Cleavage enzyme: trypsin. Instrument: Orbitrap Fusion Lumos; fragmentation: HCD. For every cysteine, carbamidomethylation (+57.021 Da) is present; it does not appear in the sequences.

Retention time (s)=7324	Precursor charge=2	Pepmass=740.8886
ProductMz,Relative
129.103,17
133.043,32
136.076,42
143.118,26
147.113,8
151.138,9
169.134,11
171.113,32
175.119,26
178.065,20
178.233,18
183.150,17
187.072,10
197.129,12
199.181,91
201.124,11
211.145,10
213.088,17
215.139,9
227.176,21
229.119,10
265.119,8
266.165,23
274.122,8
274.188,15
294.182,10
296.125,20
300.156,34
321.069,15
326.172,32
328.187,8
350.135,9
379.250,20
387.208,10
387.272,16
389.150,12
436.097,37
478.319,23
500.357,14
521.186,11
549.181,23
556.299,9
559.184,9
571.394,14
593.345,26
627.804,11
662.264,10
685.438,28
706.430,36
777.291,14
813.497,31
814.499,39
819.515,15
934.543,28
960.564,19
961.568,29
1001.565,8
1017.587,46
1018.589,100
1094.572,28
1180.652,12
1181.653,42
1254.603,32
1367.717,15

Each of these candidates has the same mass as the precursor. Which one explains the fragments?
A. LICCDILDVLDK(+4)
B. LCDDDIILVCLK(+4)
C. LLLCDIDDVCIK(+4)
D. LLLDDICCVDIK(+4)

A - LICCDILDVLDK(+4).

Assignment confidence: almost certain
Peak assignments: 133.04 [imm. C(cam)]; 151.14 [y_1]; 199.18 [a_2]; 227.18 [b_2]; 266.17 [y_2]; 328.19 [internal LDV]; 379.25 [y_3]; 387.21 [b_3]; 389.15 [internal CDI]; 436.10 [internal CCD]; 478.32 [y_4]; 549.18 [internal ICCD]; 593.35 [y_5]; 627.80 [y_10^2]; 662.26 [b_5]; 706.43 [y_6]; 819.52 [y_7]; 934.54 [y_8]; 1094.57 [y_9]; 1254.60 [y_10]